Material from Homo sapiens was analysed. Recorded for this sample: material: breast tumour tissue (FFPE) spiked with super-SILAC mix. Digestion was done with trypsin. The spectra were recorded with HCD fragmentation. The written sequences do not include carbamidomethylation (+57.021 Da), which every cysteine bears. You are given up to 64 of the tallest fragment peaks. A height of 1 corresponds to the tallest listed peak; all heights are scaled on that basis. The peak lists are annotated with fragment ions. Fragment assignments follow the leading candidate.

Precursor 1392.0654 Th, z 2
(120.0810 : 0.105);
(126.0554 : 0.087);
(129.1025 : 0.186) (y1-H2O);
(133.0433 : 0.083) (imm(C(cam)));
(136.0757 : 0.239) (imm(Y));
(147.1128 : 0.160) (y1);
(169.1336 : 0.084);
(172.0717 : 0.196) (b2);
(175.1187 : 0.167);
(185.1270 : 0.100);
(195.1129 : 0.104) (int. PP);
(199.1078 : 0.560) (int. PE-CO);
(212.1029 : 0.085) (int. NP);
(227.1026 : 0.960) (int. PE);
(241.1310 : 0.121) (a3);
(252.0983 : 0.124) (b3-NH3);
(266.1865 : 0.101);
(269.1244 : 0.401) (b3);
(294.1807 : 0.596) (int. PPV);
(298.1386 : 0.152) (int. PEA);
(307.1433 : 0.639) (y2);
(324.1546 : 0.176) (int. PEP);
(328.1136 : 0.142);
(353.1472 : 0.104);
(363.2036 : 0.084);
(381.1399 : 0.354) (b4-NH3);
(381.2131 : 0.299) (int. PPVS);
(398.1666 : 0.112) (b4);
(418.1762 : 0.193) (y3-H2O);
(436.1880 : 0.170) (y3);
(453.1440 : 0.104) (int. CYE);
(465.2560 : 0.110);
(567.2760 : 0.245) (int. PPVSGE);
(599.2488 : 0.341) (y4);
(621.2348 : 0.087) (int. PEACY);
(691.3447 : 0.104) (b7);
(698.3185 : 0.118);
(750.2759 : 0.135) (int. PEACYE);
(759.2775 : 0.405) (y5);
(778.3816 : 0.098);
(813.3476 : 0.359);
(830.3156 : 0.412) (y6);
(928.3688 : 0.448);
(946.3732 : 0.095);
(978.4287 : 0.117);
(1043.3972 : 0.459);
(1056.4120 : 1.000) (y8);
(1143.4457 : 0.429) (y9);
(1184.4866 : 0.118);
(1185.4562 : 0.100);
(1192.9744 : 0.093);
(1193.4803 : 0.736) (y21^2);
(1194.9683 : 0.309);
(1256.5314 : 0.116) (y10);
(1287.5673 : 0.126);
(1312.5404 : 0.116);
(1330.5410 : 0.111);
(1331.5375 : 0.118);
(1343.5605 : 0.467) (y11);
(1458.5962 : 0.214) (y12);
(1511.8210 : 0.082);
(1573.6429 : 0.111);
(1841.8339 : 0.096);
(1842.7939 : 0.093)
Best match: GNPEPPVSGEMDDN[Deamidated]SLSPEACYECK (prob. 0.99)
Molecular formula: C113H171N29O47S3 | Organism: Homo sapiens | Observed mass: 2782.116 Da | Residues the ladder does not order: G1-N2, P5-V7, S8-D13, P18-E19